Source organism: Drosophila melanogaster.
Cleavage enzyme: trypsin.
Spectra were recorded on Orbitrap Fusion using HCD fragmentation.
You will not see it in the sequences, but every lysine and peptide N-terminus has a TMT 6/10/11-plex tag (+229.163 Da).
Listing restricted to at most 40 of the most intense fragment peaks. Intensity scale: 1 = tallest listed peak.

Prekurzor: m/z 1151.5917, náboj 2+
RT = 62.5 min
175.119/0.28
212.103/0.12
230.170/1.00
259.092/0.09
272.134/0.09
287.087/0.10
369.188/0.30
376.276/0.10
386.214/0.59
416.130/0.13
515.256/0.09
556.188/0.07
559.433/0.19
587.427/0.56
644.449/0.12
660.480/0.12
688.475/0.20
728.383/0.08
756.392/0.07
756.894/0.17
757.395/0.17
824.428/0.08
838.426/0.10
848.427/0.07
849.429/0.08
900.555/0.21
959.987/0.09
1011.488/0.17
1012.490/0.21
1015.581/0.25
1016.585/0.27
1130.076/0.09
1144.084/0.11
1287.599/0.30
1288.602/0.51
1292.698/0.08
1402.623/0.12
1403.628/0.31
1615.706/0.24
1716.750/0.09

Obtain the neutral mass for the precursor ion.
It comes to 2301.169 Da, via (m/z − 1.00728) × 2.

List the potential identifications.
KTPDDFEYGYLEPNR
Confidence: near certain

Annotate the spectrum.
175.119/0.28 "y1"
212.103/0.12 "internal PN"
230.170/1.00 "cleaved tag"
259.092/0.09 "none"
272.134/0.09 "y2-NH3"
287.087/0.10 "none"
369.188/0.30 "y3-NH3"
376.276/0.10 "none"
386.214/0.59 "y3"
416.130/0.13 "none"
515.256/0.09 "y4"
556.188/0.07 "none"
559.433/0.19 "a1"
587.427/0.56 "b1"
644.449/0.12 "none"
660.480/0.12 "a2"
688.475/0.20 "b2"
728.383/0.08 "none"
756.392/0.07 "b9++"
756.894/0.17 "none"
757.395/0.17 "none"
824.428/0.08 "none"
838.426/0.10 "none"
848.427/0.07 "y7"
849.429/0.08 "none"
900.555/0.21 "b4"
959.987/0.09 "none"
1011.488/0.17 "y8"
1012.490/0.21 "none"
1015.581/0.25 "b5"
1016.585/0.27 "b5 13C"
1130.076/0.09 "none"
1144.084/0.11 "none"
1287.599/0.30 "y10"
1288.602/0.51 "none"
1292.698/0.08 "none"
1402.623/0.12 "y11"
1403.628/0.31 "none"
1615.706/0.24 "none"
1716.750/0.09 "none"

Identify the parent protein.
NADH dehydrogenase [ubiquinone] 1 alpha subcomplex assembly factor 4 (NdufAF4, Q9VH39), residues 106 to 120.

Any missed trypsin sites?
Yes: after K1 (1 in all).

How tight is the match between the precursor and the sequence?
Using the theoretical m/z of 1151.5914, one obtains an error of +0.2 ppm.

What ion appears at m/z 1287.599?
Assignment for m/z 1287.599: y10, i.e. the last 10 residues (FEYGYLEPNR), charge 1+.